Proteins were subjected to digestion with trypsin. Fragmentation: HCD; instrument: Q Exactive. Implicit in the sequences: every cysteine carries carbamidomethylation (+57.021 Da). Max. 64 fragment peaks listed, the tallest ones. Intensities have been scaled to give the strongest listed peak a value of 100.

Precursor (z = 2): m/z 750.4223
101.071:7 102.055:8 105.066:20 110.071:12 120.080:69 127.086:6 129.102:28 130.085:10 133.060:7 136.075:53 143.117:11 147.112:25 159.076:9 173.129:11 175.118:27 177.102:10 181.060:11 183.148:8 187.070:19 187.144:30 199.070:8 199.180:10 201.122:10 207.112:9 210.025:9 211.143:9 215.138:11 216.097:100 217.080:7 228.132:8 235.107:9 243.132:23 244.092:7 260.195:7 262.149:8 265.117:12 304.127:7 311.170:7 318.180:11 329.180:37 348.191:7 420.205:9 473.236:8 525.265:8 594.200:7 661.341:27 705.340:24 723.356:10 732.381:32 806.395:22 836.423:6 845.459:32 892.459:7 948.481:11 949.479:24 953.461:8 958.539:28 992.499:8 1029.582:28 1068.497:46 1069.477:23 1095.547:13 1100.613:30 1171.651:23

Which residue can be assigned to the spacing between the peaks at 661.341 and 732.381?
The peaks are 71.040 apart, matching alanine (A) with residue mass 71.037.

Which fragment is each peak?
y1+ +K = 147.112; y4+ +GES = 420.205; y6+ +LQ = 661.341; y7+ +A = 732.381; y8+ +L = 845.459; y9+ +I = 958.539; y10+ +A = 1029.582; y11+ +A = 1100.613; y12+ +A = 1171.651; b2+ +SQ = 216.097; b3+ +L = 329.180; y1-H2O+ = 129.102; y1-NH3+ = 130.085; b2-NH3+ = 199.070; b3-H2O+ = 311.170; b6-NH3+ = 525.265; Imm-Q = 101.071; Imm-E = 102.055

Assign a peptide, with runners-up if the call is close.
SQLAAAILALQGESK - 0.99